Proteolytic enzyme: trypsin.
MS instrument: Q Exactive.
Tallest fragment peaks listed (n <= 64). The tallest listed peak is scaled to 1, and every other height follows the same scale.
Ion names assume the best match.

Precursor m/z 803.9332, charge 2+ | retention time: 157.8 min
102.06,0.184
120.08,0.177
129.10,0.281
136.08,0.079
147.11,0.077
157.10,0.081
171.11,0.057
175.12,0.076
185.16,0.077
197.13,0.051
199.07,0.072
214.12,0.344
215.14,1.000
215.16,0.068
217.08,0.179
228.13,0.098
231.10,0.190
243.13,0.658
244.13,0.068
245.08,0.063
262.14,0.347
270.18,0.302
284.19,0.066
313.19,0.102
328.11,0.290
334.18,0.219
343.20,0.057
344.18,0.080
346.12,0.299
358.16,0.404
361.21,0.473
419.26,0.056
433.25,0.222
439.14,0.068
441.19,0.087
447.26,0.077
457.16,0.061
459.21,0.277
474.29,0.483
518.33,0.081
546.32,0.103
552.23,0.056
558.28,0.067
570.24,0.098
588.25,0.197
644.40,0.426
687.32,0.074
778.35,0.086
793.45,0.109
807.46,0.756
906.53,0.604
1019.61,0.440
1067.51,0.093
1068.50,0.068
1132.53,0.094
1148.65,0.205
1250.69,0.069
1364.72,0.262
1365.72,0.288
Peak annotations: y1 at 147.11, y2 at 262.14, y3 at 361.21, y4 at 474.29, y6 at 644.40, y7 at 807.46, y8 at 906.53, y9 at 1019.61, y10 at 1148.65, y12 at 1364.72, b2 at 243.13, b3 at 358.16, b4 at 459.21, b5 at 588.25, y1-H2O at 129.10, y2-H2O at 244.13, y3-H2O at 343.20, y3-NH3 at 344.18, b4-H2O at 441.19, b5-H2O at 570.24, a2 at 215.14, internal-GI at 171.11, internal-DT-H2O at 199.07, internal-DT at 217.08, internal-TE at 231.10, internal-ED at 245.08, internal-GII at 284.19, internal-EDT-H2O at 328.11, internal-YGI at 334.18, internal-EDT at 346.12, internal-LVYG at 433.25, internal-YGII at 447.26, imm(E) at 102.06, imm(Y) at 136.08, y12 13C at 1365.72
Candidate sequences: {"LEDTELVYGIIVDK": "99%"}
Modified residues: none; Monoisotopic mass: 1605.8502 Da; Precursor mass error: +1.1 ppm; Matched intensity: 80%; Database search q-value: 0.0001; Order taken from the database: L1-E2, G9-I10